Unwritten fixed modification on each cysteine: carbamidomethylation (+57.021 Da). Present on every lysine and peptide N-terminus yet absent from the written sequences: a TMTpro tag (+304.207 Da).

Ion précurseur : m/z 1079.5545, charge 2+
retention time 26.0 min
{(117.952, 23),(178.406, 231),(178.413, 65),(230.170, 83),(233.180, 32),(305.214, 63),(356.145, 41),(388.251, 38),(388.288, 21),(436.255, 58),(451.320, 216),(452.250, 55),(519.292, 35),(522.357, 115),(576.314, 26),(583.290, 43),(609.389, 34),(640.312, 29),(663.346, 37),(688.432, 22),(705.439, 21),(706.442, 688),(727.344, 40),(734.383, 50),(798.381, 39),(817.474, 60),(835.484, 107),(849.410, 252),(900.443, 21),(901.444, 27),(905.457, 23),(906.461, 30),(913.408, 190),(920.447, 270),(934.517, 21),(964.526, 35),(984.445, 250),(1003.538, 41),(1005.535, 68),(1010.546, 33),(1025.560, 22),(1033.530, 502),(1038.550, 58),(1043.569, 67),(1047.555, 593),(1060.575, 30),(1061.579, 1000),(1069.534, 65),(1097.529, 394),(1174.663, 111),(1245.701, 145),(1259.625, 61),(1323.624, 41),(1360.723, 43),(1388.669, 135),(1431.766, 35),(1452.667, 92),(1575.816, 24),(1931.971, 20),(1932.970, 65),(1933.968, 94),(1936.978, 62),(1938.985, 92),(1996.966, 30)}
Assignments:
| m/z | ion |
|---|---|
| 1061.579 | y7 |
| 706.442 | y4 |
| 1047.555 | parent-CH4SO²⁺ |
| 1033.530 | b8-CH4SO |
| 1097.529 | b8 |
| 920.447 | b7-CH4SO |
| 849.410 | b6-CH4SO |
| 984.445 | b7 |
| 451.320 | y1 |
| 913.408 | b6 |
| 1245.701 | y9 |
| 1388.669 | b11-CH4SO |
| 522.357 | y2 |
| 1174.663 | y8 |
| 835.484 | y5 |
| 1452.667 | b11 |
| 1043.569 | y7-H2O |
| 1069.534 | a8 |
| 305.214 | intact tag |
| 1259.625 | b10-CH4SO |
| 817.474 | y5-H2O |
| 452.250 | b1 |
| 734.383 | b5-CH4SO |
| 583.290 | b2 |
| 1360.723 | y10 |
| 356.145 | int PEE |
| 1323.624 | b10 |
| 727.344 | b4 |
| 798.381 | b5 |
| 663.346 | b4-CH4SO |
| 519.292 | b2-CH4SO |
| 964.526 | y6 |
| 1431.766 | y11 |
| 609.389 | y3 |
| 640.312 | b3 |
| 576.314 | b3-CH4SO |
| 1575.816 | y13 |
| 688.432 | y4-H2O |
Call: M(ox)MGSADALPEEPSAK
Confidence: toss-up
Competing matches: MM(ox)GSADALPEEPSAK, toss-up
Positional isomers that this scan does not fully resolve.
Protein match: Ubiquitin carboxyl-terminal hydrolase 14 (USP14, P54578)
Neutral mass: 2157.094 Da

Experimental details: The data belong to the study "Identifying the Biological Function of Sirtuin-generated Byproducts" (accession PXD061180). Material from Homo sapiens was analysed. Proteolytic enzyme: trypsin. Setup: Orbitrap Fusion Lumos, HCD.